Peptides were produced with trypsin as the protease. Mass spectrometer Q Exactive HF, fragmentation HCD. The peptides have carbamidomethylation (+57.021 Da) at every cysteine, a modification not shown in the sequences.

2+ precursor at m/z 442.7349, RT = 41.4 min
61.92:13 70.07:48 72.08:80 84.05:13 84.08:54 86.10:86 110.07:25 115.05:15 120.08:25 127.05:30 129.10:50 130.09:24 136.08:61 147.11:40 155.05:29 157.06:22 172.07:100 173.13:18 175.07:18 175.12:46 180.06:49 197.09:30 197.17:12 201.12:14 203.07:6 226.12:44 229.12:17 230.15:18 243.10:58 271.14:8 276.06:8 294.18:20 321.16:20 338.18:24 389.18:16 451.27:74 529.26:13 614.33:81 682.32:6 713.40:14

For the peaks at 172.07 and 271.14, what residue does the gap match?
The interval measures 99.07 and matches valine (V), residue mass 99.07.

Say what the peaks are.
172.07 b2+; 86.10 immonium L/I; 614.33 y4+; 72.08 immonium V; 451.27 y3+; 136.08 immonium Y; 175.12 y1+; 155.05 b2-NH3+; 338.18 y2+; 321.16 y2-NH3+; 713.40 y5+; 271.14 b3+

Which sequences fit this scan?
  GNVYLYR, almost certain, 99%